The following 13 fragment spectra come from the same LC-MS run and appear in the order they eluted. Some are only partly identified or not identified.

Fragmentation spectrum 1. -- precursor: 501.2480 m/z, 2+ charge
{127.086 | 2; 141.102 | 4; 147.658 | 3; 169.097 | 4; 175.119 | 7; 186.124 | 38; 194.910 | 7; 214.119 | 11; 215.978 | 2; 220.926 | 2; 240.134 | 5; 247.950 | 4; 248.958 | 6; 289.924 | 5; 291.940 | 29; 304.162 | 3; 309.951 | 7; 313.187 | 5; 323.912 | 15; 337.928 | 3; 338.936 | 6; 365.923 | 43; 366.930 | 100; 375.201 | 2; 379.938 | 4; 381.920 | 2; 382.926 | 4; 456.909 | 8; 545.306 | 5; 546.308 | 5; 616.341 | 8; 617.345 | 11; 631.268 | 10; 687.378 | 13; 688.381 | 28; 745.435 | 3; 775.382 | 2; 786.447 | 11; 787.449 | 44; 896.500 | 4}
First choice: GSLLPDDER (fairly confident, 90%)
Molecular formula: C41H68N12O17; Theoretical neutral mass: 1000.4825 Da; Intensity explained: 5%; Source protein: Uncharacterized protein (Rv0613c, I6Y897); Residues: 544-552; Organism: Mycobacterium tuberculosis; Observed mass: 1000.481 Da
Assigned peaks: y1+ = 175.119, y2+ = 304.162, y5+ = 631.268, b3-H2O+ = 240.134
Likely co-fragmented peptide: NVVAAGLAER, charge 2, m/z 500.28; its peaks: b2+ = 214.119, b3+ = 313.187, y3+ = 375.201, y5+ = 545.306, y6+ = 616.341, y7+ = 687.378, y8+ = 786.447

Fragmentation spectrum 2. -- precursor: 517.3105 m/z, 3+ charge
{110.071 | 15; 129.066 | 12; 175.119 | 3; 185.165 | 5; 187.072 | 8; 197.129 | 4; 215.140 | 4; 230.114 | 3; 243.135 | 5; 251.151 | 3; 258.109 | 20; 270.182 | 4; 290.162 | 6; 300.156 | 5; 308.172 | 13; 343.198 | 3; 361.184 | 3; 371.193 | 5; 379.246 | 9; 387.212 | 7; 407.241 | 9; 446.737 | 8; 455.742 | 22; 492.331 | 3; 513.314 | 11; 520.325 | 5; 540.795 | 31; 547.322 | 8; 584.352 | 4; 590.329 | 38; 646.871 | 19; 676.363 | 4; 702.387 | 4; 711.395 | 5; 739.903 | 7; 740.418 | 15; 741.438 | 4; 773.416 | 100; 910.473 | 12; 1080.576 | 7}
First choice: LKNGLNAVGVAPIAGR (tentative, 60%)
Observed mass: 1548.910 Da
Assigned peaks: y1+ = 175.119, y5+ = 513.314, y6+ = 584.352
Likely co-fragmented peptide: AGELVGLHPEATISR, charge 3, m/z 517.28; its peaks: b2+ = 129.066, b3+ = 258.109, b4+ = 371.193, y5+ = 547.322, y6+ = 676.363, y7+ = 773.416, y8+ = 910.473, y10+ = 1080.576

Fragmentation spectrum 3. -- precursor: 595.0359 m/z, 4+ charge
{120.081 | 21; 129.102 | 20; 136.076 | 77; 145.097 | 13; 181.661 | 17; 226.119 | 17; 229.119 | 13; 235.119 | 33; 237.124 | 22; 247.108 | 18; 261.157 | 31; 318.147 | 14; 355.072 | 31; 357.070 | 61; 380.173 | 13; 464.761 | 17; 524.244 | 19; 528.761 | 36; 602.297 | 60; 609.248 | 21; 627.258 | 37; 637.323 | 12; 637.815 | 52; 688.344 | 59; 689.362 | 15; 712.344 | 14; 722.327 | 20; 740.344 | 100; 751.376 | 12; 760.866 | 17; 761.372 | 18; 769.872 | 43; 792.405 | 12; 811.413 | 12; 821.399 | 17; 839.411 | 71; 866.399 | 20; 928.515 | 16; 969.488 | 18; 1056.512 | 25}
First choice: HPYGGDLVYTAFSGSHQDAINK (fairly confident, 90%)
Molecular formula: C106H153N29O34; Theoretical neutral mass: 2376.1135 Da; Intensity explained: 74%; Source protein: 2-isopropylmalate synthase (leuA, P9WQB3); Residues: 364-385; Organism: Mycobacterium tuberculosis; Observed mass: 2376.114 Da
Assigned peaks: y2+ = 261.157, y9+ = 969.488, y10+ = 1056.512, y10++ = 528.761, y11++ = 602.297, y12++ = 637.815, y13++ = 688.344, y14++ = 769.872, b2+ = 235.119, b6+ = 627.258, b7+ = 740.344, b8+ = 839.411, y1-H2O+ = 129.102, y14-H2O++ = 760.866, b3-H2O+ = 380.173, b6-H2O+ = 609.248, b7-H2O+ = 722.327, b8-H2O+ = 821.399, a7+ = 712.344, a8+ = 811.413, int DL = 229.119, int PYG = 318.147, imm. F = 120.081, imm. Y = 136.076, y14-H2O++ iso1 = 761.372

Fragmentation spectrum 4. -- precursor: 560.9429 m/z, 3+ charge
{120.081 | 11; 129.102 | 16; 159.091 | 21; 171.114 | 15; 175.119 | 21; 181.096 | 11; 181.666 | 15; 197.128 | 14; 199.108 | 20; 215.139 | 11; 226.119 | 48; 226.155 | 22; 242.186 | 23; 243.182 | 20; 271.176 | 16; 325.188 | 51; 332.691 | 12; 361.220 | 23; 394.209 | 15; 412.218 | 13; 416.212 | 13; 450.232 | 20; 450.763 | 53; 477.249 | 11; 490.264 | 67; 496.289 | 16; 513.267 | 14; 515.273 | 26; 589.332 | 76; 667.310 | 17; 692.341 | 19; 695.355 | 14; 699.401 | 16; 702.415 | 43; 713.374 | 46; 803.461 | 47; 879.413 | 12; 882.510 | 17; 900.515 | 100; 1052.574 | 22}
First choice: GEKPGEPSWPTPWGR (fairly confident, 90%)
Molecular formula: C77H109N21O22; Theoretical neutral mass: 1679.8056 Da; Intensity explained: 20%; Source protein: Cysteine--tRNA ligase (cysS, P9WFW1); Residues: 188-202; Organism: Mycobacterium tuberculosis; Observed mass: 1679.807 Da
Assigned peaks: y1+ = 175.119, y4+ = 515.273, y6+ = 713.374, y7++ = 450.232, b4+ = 412.218, b4-H2O+ = 394.209, b5-H2O++ = 226.119, imm. W = 159.091

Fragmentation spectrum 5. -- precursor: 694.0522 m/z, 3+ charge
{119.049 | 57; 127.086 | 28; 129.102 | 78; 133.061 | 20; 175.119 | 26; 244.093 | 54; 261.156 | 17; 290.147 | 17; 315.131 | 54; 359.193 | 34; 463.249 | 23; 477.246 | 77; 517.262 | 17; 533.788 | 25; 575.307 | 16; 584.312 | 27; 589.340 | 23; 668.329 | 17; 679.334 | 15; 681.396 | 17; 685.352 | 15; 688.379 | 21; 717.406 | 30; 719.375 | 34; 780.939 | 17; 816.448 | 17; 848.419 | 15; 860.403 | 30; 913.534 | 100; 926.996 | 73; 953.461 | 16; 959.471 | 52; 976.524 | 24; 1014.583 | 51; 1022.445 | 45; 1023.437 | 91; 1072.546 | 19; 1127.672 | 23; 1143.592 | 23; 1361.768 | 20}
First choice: KVYEGAAPHLTPVTLELGGK (fairly confident, 90%)
Molecular formula: C95H154N24O28; Theoretical neutral mass: 2079.1364 Da; Intensity explained: 48%; Source protein: Aldehyde dehydrogenase (Rv0147, P96824); Residues: 239-258; Organism: Mycobacterium tuberculosis; Observed mass: 2079.135 Da
Assigned peaks: y3+ = 261.156, y7+ = 717.406, y9+ = 913.534, y10+ = 1014.583, y11+ = 1127.672, y13+ = 1361.768, y13++ = 681.396, y16++ = 780.939, y18++ = 926.996, y19++ = 976.524, b7+ = 719.375, b9++ = 477.246, b10++ = 533.788, b11++ = 584.312, y1-H2O+ = 129.102, b11-H2O++ = 575.307, precursor-NH3+++ = 688.379

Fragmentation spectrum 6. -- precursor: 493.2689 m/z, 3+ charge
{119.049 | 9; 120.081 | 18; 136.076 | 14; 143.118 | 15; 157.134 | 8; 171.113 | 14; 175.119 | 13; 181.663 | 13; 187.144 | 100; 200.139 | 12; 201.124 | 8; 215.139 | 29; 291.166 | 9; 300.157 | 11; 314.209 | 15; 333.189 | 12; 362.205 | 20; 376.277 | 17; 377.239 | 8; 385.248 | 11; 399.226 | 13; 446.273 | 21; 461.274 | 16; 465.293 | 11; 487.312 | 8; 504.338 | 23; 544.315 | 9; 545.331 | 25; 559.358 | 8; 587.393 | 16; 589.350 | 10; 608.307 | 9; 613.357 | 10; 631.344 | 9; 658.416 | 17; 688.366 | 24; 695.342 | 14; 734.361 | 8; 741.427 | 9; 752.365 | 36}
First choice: TIVALDLGSM[+15.9949]VAGSK (confident, 99%)
Molecular formula: C63H112N16O22S; Theoretical neutral mass: 1476.7858 Da; Intensity explained: 57%; Source protein: Chaperone protein ClpB (clpB, P9WPD1); Residues: 236-250; Organism: Mycobacterium tuberculosis; Observed mass: 1476.785 Da
Assigned peaks: y3+ = 291.166, y4+ = 362.205, y5+ = 461.274, y6+ = 608.307, y7+ = 695.342, y8+ = 752.365, b2+ = 215.139, b3+ = 314.209, b4+ = 385.248, b6+ = 613.357, y6-CH4SO+ = 544.315, y7-CH4SO+ = 631.344, y8-CH4SO+ = 688.366, y8-H2O+ = 734.361, a2+ = 187.144, int VA-CO = 143.118, int VA = 171.113, int ALD = 300.157, int VALD = 399.226

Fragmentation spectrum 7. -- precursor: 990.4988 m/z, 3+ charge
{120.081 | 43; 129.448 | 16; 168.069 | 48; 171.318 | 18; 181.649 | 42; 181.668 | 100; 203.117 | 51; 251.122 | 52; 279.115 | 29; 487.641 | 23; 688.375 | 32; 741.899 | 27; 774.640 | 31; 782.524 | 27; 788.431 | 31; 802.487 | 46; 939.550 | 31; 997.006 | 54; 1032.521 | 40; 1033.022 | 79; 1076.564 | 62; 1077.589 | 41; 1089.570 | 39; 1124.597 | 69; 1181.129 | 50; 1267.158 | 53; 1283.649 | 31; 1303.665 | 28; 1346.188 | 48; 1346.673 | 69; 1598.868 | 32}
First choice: FMSAGDLAIAAHDALTTSEQHQATTILR (fairly confident, 90%)
Molecular formula: C127H205N37O43S; Theoretical neutral mass: 2968.4713 Da; Intensity explained: 49%; Source protein: Serine/threonine-protein kinase PknD (pknD, P9WI79); Residues: 262-289; Organism: Mycobacterium tuberculosis; Observed mass: 2968.475 Da
Assigned peaks: y7+ = 802.487, y8+ = 939.550, y11+ = 1283.649, y14+ = 1598.868, y18++ = 997.006, y19++ = 1032.521, y21++ = 1124.597, y22++ = 1181.129, y24++ = 1267.158, y26++ = 1346.188, b2+ = 279.115, a2+ = 251.122, imm. F = 120.081, y19++ iso1 = 1033.022

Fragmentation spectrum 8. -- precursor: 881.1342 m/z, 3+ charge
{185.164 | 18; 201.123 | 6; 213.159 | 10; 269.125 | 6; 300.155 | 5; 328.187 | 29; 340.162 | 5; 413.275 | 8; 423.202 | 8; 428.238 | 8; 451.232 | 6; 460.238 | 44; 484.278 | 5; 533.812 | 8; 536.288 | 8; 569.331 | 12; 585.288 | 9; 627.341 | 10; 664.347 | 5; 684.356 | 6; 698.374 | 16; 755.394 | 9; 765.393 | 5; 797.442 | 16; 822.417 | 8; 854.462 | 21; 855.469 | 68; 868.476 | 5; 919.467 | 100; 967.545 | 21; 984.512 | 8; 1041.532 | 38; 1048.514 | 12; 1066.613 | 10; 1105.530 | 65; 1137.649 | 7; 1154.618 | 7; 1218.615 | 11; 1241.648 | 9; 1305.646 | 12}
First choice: LVDIGEAVGIVAAQSIGEPGTQLTM[+15.9949]R (confident, 99%)
Molecular formula: C113H193N31O39S; Theoretical neutral mass: 2640.3793 Da; Intensity explained: 89%; Source protein: DNA-directed RNA polymerase subunit beta' (rpoC, P9WGY7); Residues: 988-1013; Organism: Mycobacterium tuberculosis; Observed mass: 2640.381 Da
Assigned peaks: y3+ = 423.202, y4+ = 536.288, y5+ = 664.347, y6+ = 765.393, y7+ = 822.417, y8+ = 919.467, y8++ = 460.238, y9+ = 1048.514, y10+ = 1105.530, y11+ = 1218.615, y12+ = 1305.646, b2+ = 213.159, b3+ = 328.187, b6+ = 627.341, b7+ = 698.374, b8+ = 797.442, b9+ = 854.462, b10+ = 967.545, b11+ = 1066.613, b12+ = 1137.649, y8-CH4SO+ = 855.469, y8-CH4SO++ = 428.238, y8-H2O++ = 451.232, y9-CH4SO+ = 984.512, y10-CH4SO+ = 1041.532, y11-CH4SO+ = 1154.618, y12-CH4SO+ = 1241.648, a2+ = 185.164, int SI = 201.123, int IGE = 300.155

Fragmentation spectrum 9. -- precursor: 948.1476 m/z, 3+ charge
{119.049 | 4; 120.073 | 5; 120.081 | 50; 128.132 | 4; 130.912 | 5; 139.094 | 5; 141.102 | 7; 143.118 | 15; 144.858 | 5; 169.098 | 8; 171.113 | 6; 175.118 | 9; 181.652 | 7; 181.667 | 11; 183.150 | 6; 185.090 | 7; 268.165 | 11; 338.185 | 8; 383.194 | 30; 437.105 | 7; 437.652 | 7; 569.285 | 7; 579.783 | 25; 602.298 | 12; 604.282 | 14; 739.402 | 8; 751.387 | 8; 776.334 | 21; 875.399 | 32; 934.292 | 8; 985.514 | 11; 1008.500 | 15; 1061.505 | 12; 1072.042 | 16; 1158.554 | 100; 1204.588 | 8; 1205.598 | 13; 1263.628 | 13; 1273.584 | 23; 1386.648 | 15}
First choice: GIFPAVDPLASSSTILDPSVVGDEHYR (fairly confident, 90%)
Molecular formula: C127H196N32O42; Theoretical neutral mass: 2841.4185 Da; Intensity explained: 72%; Source protein: ATP synthase subunit beta (atpD, P9WPU5); Residues: 352-378; Organism: Mycobacterium tuberculosis; Observed mass: 2841.421 Da
Assigned peaks: y1+ = 175.118, y2+ = 338.185, y4+ = 604.282, y6+ = 776.334, y7+ = 875.399, y9+ = 1061.505, y10+ = 1158.554, y10++ = 579.783, y11+ = 1273.584, y12+ = 1386.648, y20++ = 1072.042, b2+ = 171.113, y23-H2O++ = 1205.598, a2+ = 143.118, int PA-CO = 141.102, int PA = 169.098, int PAV = 268.165, int PAVD = 383.194, imm. F = 120.081

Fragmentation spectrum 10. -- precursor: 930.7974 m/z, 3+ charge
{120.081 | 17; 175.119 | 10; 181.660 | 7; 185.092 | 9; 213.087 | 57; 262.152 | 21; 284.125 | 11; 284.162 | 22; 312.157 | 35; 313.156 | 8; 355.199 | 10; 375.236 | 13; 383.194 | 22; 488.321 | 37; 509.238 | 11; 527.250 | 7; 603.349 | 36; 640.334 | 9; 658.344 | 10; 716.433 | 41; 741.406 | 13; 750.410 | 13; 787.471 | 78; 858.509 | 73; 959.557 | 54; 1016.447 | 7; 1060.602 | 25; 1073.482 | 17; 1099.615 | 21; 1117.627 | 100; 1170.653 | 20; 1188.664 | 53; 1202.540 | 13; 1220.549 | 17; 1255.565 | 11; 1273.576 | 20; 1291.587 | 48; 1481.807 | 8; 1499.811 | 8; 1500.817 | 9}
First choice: EGLSTGLGDEGGFAPDVAGTTAALDLISR (confident, 99%)
Molecular formula: C119H192N32O45; Theoretical neutral mass: 2789.3719 Da; Intensity explained: 92%; Source protein: Enolase (eno, P9WNL1); Residues: 195-223; Organism: Mycobacterium tuberculosis; Observed mass: 2789.370 Da
Assigned peaks: y1+ = 175.119, y2+ = 262.152, y3+ = 375.236, y4+ = 488.321, y5+ = 603.349, y6+ = 716.433, y7+ = 787.471, y8+ = 858.509, y9+ = 959.557, y10+ = 1060.602, y11+ = 1117.627, y12+ = 1188.664, y15+ = 1499.811, y15++ = 750.410, b7+ = 658.344, b12+ = 1073.482, b13+ = 1220.549, b14+ = 1291.587, y11-H2O+ = 1099.615, y12-H2O+ = 1170.653, y15-H2O+ = 1481.807, y15-H2O++ = 741.406, b6-H2O+ = 527.250, b7-H2O+ = 640.334, b13-H2O+ = 1202.540, b14-H2O+ = 1273.576, int PD-CO = 185.092, int PD = 213.087, int APD = 284.125, int PDV = 312.157, int APDV = 383.194, imm. F = 120.081, y15+ iso1 = 1500.817

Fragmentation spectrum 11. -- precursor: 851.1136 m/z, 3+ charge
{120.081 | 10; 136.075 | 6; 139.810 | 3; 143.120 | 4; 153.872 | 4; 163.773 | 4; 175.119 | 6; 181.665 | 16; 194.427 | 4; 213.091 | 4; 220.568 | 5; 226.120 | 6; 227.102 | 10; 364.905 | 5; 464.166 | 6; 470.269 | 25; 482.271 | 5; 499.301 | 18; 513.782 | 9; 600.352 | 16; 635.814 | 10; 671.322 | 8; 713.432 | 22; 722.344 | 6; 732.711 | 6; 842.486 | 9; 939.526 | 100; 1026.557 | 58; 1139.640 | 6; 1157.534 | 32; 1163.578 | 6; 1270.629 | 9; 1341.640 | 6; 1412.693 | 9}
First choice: GVGLQELTDDELAAISPELTPQVR (fairly confident, 90%)
Molecular formula: C110H183N29O40; Theoretical neutral mass: 2550.3177 Da; Intensity explained: 77%; Source protein: Argininosuccinate lyase (argH, P9WPY7); Residues: 404-427; Organism: Mycobacterium tuberculosis; Observed mass: 2550.319 Da
Assigned peaks: y1+ = 175.119, y4+ = 499.301, y5+ = 600.352, y6+ = 713.432, y7+ = 842.486, y8+ = 939.526, y8++ = 470.269, y9+ = 1026.557, y9++ = 513.782, y10+ = 1139.640, b11+ = 1157.534, b12+ = 1270.629, b13+ = 1341.640, b14+ = 1412.693, y4-NH3+ = 482.271, int PQ = 226.120, int PE = 227.102

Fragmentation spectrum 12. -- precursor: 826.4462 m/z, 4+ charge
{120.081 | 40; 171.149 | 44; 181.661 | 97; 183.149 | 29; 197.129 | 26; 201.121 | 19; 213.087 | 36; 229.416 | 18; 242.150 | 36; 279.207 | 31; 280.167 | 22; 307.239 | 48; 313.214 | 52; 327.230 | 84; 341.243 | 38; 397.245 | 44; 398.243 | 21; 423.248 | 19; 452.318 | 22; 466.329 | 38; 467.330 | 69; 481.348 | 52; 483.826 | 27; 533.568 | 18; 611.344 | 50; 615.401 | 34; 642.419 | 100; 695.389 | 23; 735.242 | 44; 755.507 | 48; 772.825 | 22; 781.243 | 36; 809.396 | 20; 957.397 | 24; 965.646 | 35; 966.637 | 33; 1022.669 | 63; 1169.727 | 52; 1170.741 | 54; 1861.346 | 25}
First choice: IQPTVVVDPDPDGPLM[+15.9949]SNEIFGPILPVVTVK (tentative, 60%)
Observed mass: 3301.756 Da
Assigned peaks: y6+ = 642.419, y7+ = 755.507, y9+ = 965.646, y10+ = 1022.669, y11+ = 1169.727, b2+ = 242.150, int PTVV = 397.245, int PTVVVD = 611.344, imm. F = 120.081

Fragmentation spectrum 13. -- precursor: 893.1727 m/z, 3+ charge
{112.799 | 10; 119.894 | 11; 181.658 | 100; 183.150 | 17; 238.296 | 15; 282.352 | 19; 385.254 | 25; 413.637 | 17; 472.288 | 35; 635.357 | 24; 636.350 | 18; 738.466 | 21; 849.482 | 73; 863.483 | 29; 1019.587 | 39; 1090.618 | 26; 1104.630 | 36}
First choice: IPDVLPLDVAAPLLC[+57.0215]AGITLYSPLR (fairly confident, 90%)
Molecular formula: C124H205N29O34S; Theoretical neutral mass: 2676.4924 Da; Intensity explained: 59%; Source protein: NADP-dependent alcohol dehydrogenase C (adhC, P9WQC5); Residues: 144-168; Organism: Mycobacterium tuberculosis; Observed mass: 2676.496 Da
Assigned peaks: y3+ = 385.254, y4+ = 472.288, y5+ = 635.357, y7+ = 849.482, y9+ = 1019.587, y10+ = 1090.618, b8+ = 863.483, b11+ = 1104.630, a2+ = 183.150

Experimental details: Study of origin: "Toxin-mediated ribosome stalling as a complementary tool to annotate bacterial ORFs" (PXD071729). Organism(s): Mycobacterium tuberculosis H37Rv. Cleavage enzyme: trypsin. The instrument used was Orbitrap Eclipse.